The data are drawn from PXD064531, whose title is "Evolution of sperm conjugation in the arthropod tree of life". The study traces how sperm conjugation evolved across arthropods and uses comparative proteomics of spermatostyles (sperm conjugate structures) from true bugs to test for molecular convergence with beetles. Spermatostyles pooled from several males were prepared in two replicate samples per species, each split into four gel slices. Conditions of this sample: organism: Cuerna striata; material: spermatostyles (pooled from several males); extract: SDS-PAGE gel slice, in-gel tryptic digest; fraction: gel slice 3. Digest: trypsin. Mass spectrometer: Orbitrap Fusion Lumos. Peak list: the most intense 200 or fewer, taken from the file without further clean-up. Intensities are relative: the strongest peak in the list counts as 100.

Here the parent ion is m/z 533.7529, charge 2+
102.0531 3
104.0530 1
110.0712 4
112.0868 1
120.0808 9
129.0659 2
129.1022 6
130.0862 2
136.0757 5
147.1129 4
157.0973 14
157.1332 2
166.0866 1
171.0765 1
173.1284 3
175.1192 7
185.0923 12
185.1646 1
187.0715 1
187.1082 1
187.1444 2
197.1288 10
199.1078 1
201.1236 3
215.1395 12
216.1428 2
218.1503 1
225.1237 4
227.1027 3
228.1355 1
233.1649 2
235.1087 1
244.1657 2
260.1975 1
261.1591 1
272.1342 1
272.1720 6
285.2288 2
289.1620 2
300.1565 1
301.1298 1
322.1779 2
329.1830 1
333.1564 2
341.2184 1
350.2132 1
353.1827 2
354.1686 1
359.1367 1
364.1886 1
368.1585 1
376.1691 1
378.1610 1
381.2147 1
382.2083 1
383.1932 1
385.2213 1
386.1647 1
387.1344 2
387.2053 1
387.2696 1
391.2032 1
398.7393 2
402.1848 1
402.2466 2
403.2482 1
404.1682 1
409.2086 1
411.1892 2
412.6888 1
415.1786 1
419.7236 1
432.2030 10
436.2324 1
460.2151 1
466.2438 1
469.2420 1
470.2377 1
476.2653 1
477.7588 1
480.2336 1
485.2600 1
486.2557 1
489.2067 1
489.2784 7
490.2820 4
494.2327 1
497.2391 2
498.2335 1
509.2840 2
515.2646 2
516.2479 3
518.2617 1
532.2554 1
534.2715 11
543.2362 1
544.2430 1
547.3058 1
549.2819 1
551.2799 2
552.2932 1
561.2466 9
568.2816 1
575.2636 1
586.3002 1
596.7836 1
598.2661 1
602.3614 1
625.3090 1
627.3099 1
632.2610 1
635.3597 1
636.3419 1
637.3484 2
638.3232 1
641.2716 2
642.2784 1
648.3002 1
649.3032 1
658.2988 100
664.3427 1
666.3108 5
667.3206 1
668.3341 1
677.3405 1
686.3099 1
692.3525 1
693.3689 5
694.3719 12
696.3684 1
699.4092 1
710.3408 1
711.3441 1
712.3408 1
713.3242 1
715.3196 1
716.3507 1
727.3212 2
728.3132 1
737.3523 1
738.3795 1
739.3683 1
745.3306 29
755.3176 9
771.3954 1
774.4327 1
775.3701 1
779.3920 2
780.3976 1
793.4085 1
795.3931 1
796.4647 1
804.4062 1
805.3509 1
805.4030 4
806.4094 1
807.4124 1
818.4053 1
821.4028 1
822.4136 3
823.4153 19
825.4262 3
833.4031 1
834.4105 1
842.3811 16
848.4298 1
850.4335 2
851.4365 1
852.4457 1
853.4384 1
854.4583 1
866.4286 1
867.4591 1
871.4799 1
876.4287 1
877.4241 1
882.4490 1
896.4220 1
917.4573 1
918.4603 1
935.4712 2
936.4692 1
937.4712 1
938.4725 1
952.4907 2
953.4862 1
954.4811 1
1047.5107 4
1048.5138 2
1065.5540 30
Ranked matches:
1. (-17.03)-QLPSPEC(+57.02)PR (confidence 0.99)
Mods: cyclisation to pyroglutamate on the N-terminus and carbamidomethylation on C7 | Calculated mass: 1065.4913 Da | Mass error: -0.1 ppm | Explained intensity: 44% | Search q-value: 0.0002 | Observed mass: 1065.491 Da
Peak identities:
175.1192 y1+
272.1720 y2+
432.2030 y3+
561.2466 y4+
658.2988 y5+
745.3306 y6+
842.3811 y7+
225.1237 b2+
322.1779 b3+
409.2086 b4+
415.1786 y3-NH3+
543.2362 y4-H2O+
641.2716 y5-NH3+
727.3212 y6-H2O+
412.6888 y7-H2O++
197.1288 a2+
381.2147 a4+
157.0973 int PS-CO
185.0923 int PS
199.1078 int PE-CO
227.1027 int PE
387.1344 int PEC(+57.02)
411.1892 int PSPE
112.0868 R-NH3 immonium
544.2430 y4-H2O+ M+1
642.2784 y5-NH3+ M+1
Probable second peptide in the scan: EIEGFSLNR (2+), giving y2+ 289.1620, y3+ 402.2466, y4+ 489.2784, y6+ 693.3689, y7+ 822.4136